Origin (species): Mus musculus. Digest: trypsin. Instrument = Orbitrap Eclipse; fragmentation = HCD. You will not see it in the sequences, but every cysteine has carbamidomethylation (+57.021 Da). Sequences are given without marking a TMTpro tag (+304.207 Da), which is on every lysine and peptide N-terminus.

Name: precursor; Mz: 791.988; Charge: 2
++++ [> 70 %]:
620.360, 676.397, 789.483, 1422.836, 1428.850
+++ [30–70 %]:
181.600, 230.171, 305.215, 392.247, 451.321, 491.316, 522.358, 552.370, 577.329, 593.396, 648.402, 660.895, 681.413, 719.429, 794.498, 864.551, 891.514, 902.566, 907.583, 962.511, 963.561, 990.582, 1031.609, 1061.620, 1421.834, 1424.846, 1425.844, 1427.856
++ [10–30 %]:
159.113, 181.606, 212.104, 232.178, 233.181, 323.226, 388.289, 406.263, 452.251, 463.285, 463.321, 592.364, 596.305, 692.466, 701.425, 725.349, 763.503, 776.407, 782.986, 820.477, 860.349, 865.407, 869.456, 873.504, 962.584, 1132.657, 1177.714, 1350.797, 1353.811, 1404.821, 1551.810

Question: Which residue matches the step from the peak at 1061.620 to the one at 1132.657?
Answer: The difference is 71.037, which corresponds to alanine (A), residue mass 71.037.

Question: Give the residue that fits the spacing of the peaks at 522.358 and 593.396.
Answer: Observed difference: 71.038. Matching residue: alanine (A). Residue mass: 71.037.

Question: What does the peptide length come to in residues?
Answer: A total of 10 residues.

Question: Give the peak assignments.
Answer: 451.32 = y1; 522.36 = y2; 593.40 = y3; 692.47 = y4; 763.50 = y5; 864.55 = y6; 392.25 = b1; 491.32 = b2; 620.36 = b3; 719.43 = b4; 820.48 = b5; 891.51 = b6; 990.58 = b7; 1061.62 = b8; 1132.66 = b9; 873.50 = b6-18; 463.32 = a2; 592.36 = a3; 962.58 = a7; 782.99 = precursor-18^2+; 305.22 = whole tag

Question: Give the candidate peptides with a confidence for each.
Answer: SVEVTAVAAK
Match probability: 99%

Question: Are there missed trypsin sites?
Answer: Count: 0.

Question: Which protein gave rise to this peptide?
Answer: Prenylcysteine oxidase 1-like (Pcyox1l, Q8C7K6), residues 456 to 465.